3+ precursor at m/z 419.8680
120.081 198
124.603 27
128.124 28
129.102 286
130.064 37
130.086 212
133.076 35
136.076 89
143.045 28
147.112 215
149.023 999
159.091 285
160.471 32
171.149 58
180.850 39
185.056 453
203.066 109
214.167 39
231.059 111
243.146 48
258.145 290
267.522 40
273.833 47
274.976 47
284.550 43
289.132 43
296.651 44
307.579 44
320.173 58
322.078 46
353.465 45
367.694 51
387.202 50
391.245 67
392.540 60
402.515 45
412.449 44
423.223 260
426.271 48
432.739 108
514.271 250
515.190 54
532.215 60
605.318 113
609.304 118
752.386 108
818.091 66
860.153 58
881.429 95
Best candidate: DDYRVWFEK - 99%
Theoretical neutral mass: 1256.5826 Da; Intensity explained: 48%; Bond coverage: 5 of 8; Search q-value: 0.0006; Source protein: Phasin domain-containing protein (THSYN_06895, A0A2K8U536); Residues: 97-105; Organism: Candidatus Thiodictyon; Observed mass: 1256.582 Da; Order not fixed by the main ion series: R4-V5, F7-E8
Identified fragments: 258.145 = y2-H2O; 129.102 = y1-H2O; 159.091 = imm W; 423.223 = y3; 514.271 = y7 2+; 147.112 = y1; 130.086 = y1-NH3; 120.081 = imm F; 609.304 = y4; 605.318 = int YRVW; 231.059 = b2; 203.066 = a2; 432.739 = y6 2+; 136.076 = imm Y; 532.215 = b4-H2O; 320.173 = int YR

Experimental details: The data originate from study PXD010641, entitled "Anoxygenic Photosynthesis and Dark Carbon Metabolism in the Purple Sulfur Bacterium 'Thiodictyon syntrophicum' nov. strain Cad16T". The sample originates from Candidatus Thiodictyon syntrophicum str. Cad16. Recorded for this sample: strain: Cad16T; genome: GCA_002813775.1; material: cells from in situ dialysis bag culture; medium: autotrophic Pfennig's medium II; setting: Lake Cadagno chemocline, in situ. Proteolytic enzyme: trypsin. Mass spectrometer Q Exactive, fragmentation HCD.